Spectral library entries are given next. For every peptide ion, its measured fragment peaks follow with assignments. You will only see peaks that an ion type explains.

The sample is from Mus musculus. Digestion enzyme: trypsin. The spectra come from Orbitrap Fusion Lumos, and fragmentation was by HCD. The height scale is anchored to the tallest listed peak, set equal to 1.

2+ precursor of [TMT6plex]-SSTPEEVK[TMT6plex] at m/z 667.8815
230.1702/0.67 <intact tag> | 289.2074/0.09 <a1> | 317.2024/0.23 <b1> | 356.1454/0.09 <int PEE> | 376.2397/0.09 <a2> | 376.2760/0.44 <y1> | 404.2345/0.29 <b2> | 455.2139/0.05 <int PEEV> |
475.3445/0.28 <y2> | 477.2874/0.29 <a3> | 487.2719/0.10 <b3-18> | 505.2824/0.46 <b3> | 604.3873/0.23 <y3> | 658.8774/0.20 <prec-18(2+)> | 703.3828/0.08 <a5> | 731.3775/0.21 <b5> |
733.4299/0.08 <y4> | 830.4824/1.00 <y5> | 832.4255/0.14 <a6> | 860.4202/0.51 <b6> | 931.5290/0.13 <y6> | 959.4883/0.24 <b7> | 1018.5619/0.21 <y7>
Confidence: 99%

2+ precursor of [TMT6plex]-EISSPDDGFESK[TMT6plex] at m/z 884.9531
230.1702/1.00 <intact tag> | 331.2181/0.34 <a1> | 359.2130/0.95 <b1> | 376.2760/0.28 <y1> | 444.3023/0.22 <a2> | 463.3080/0.46 <y2> | 472.2971/0.41 <b2> | 531.3349/0.08 <a3> |
559.3294/0.45 <b3> | 592.3508/0.20 <y3> | 618.3662/0.17 <a4> | 628.3511/0.12 <b4-18> | 646.3611/0.35 <b4> | 796.4406/0.75 <y5> | 858.4407/0.21 <b6> | 911.4671/0.23 <y6> |
973.4673/0.38 <b7> | 974.4702/0.46 <b7 13C> | 1123.5463/0.27 <y8> | 1210.5808/0.09 <y9> | 1297.6090/0.12 <y10> | 1410.6920/0.08 <y11>
Confidence: 99%